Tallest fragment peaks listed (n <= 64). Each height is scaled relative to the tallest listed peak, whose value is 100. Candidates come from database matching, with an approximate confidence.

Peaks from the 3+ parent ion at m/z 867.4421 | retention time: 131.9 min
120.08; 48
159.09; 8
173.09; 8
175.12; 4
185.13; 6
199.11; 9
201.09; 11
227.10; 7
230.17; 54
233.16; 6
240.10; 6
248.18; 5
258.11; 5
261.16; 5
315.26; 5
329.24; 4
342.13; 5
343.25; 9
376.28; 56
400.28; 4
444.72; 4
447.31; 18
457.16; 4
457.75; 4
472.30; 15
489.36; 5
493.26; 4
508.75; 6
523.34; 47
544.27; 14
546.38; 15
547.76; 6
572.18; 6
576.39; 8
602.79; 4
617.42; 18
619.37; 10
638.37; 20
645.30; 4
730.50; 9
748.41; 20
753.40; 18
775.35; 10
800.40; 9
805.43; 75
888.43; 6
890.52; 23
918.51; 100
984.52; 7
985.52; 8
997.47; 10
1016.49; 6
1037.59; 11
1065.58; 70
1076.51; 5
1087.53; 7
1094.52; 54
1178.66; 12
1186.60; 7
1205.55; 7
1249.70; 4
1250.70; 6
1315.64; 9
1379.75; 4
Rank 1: (+229.16)-LEFEGLFIAEQPEDDDFK(+229.16)
Probability correct: 0.99
Competing matches: -
Mods: a TMT 6/10/11-plex tag on the N-terminus and a TMT 6/10/11-plex tag on K18; Chemical formula: C114[13C]8H180N22[15N]2O38; Monoisotopic mass: 2599.3099 Da; Error: -2.1 ppm; Share of listed intensity explained: 79%; Bond coverage: 15 of 17; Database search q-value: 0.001; Neutral mass: 2599.304 Da; Stretches of unproven order: E10-Q11, E13-D14
Fragment matches:
| m/z | ion |
|---|---|
| 120.08 | immonium F |
| 173.09 | internal AE-28 |
| 185.13 | internal IA |
| 199.11 | internal PE-28 |
| 201.09 | internal AE |
| 227.10 | internal PE |
| 230.17 | whole tag |
| 233.16 | internal LF-28 |
| 240.10 | internal EQ-18 |
| 258.11 | internal EQ |
| 261.16 | internal LF |
| 315.26 | a(1) |
| 342.13 | internal PED |
| 343.25 | b(1) |
| 376.28 | y(1) |
| 457.16 | internal PEDD |
| 472.30 | b(2) |
| 523.34 | y(2) |
| 547.76 | y(7)^2+ |
| 572.18 | internal PEDDD |
| 602.79 | y(8)-18^2+ |
| 619.37 | b(3) |
| 638.37 | y(3) |
| 748.41 | b(4) |
| 753.40 | y(4) |
| 805.43 | b(5) |
| 890.52 | a(6) |
| 918.51 | b(6) |
| 997.47 | y(6) |
| 1037.59 | a(7) |
| 1065.58 | b(7) |
| 1076.51 | y(7)-18 |
| 1094.52 | y(7) |
| 1178.66 | b(8) |
| 1205.55 | y(8)-17 |
| 1249.70 | b(9) |
| 1250.70 | b(9) iso1 |

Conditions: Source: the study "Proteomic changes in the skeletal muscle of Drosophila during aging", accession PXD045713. The sample was sourced from Drosophila melanogaster. Experimental condition: run type: fraction series; strain: w1118; material: thorax (skeletal muscle), male; mixed conditions: age 1 week and 8 weeks; fraction: 15. The protease here was trypsin. Acquisition: HCD on Orbitrap Fusion.